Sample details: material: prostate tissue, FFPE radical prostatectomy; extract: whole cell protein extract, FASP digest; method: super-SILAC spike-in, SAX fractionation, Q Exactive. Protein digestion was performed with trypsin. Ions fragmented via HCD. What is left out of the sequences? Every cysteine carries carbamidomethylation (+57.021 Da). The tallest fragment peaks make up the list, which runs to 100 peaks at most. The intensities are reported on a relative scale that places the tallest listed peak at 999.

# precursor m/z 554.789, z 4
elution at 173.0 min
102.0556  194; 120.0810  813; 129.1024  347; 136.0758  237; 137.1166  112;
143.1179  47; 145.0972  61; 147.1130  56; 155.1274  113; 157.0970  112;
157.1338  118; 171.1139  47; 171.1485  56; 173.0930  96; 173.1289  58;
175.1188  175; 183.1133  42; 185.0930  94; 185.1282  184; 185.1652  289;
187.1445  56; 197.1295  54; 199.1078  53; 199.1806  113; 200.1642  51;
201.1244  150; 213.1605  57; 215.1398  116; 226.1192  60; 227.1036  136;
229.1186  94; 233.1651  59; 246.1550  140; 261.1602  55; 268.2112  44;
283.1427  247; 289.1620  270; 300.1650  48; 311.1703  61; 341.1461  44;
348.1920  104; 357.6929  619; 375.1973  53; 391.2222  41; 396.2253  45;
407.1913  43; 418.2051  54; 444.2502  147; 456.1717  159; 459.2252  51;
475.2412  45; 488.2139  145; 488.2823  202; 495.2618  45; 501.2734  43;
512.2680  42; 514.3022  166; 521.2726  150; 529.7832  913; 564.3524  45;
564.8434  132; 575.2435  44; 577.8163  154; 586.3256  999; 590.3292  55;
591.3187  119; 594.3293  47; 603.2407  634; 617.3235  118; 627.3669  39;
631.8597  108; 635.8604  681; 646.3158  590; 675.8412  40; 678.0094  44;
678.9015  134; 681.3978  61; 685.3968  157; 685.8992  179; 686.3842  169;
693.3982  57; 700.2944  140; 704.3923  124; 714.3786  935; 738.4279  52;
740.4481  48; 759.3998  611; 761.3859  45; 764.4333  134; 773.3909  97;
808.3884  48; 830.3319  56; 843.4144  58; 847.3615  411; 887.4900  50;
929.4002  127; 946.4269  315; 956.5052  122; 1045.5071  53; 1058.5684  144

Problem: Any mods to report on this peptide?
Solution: Nope.

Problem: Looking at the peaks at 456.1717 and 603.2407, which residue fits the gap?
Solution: The spacing comes out at 147.0690. That corresponds to phenylalanine (F), residue mass 147.0684.

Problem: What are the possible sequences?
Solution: {"DPENFPFVVLGNKIDLENR": "secure"}

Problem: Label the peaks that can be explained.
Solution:
| m/z | ion |
|---|---|
| 175.1188 | y1 +R |
| 289.1620 | y2 +N |
| 418.2051 | y3 +E |
| 646.3158 | y5 +DL |
| 759.3998 | y6 +I |
| 887.4900 | y7 +K |
| 444.2502 | y7^2 |
| 501.2734 | y8^2 +N |
| 1058.5684 | y9 +G |
| 529.7832 | y9^2 |
| 586.3256 | y10^2 +L |
| 391.2222 | y10^3 |
| 635.8604 | y11^2 +V |
| 685.3968 | y12^2 +V |
| 456.1717 | b4 |
| 603.2407 | b5 +F |
| 700.2944 | b6 +P |
| 847.3615 | b7 +F |
| 946.4269 | b8 +V |
| 1045.5071 | b9 +V |
| 521.2726 | y9-NH3^2 |
| 577.8163 | y10-NH3^2 |
| 830.3319 | b7-NH3 |
| 929.4002 | b8-NH3 |
| 185.0930 | a2 |
| 575.2435 | a5 |
| 143.1179 | int. LG-CO |
| 171.1139 | int. LG |
| 185.1652 | int. VL-CO |
| 199.1078 | int. PE-CO |
| 201.1244 | int. ID-CO |
| 213.1605 | int. VL |
| 227.1036 | int. PE |
| 229.1186 | int. ID |
| 300.1650 | int. GNK |
| 341.1461 | int. PEN |
| 488.2139 | int. PENF |
| 102.0556 | E immonium |
| 120.0810 | F immonium |
| 685.8992 | y12^2 iso1 |

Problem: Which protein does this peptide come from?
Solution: Ras-related protein Rab-7a (RAB7A, P51149), residues 114 to 132.